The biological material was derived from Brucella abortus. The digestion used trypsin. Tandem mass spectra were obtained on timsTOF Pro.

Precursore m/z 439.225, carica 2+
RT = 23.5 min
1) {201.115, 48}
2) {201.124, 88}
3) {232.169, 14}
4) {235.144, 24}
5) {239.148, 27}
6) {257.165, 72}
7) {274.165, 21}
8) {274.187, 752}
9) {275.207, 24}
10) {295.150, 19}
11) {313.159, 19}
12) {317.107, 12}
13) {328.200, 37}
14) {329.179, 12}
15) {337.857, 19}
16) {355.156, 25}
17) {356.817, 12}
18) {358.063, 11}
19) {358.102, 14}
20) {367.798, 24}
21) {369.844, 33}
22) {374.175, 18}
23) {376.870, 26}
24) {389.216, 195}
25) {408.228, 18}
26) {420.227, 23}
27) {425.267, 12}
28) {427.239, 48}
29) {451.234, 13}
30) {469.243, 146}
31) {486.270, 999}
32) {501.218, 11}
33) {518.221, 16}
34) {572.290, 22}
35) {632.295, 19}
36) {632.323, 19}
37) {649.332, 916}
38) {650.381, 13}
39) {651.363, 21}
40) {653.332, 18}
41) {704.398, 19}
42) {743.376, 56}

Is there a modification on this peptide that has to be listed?
The answer is no.

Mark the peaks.
y2 (274.19); y3 (389.22); y4 (486.27); y5 (649.33); y2-NH3 (257.17); y4-NH3 (469.24); y5-NH3 (632.30); b3-H2O (374.18); a2 (201.12)

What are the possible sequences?
DIYPDVR 0.99

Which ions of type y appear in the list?
y2, y3, y4 and y5.

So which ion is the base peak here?
That's y4 at m/z 486.270, in other words the last 4 residues (PDVR), charge 1+.

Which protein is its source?
Hypothetical sulfate ABC transporter, sulfate-binding protein (BruAb1_1330, Q57CH1), residues 296 to 302.

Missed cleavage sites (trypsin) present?
Zero missed sites.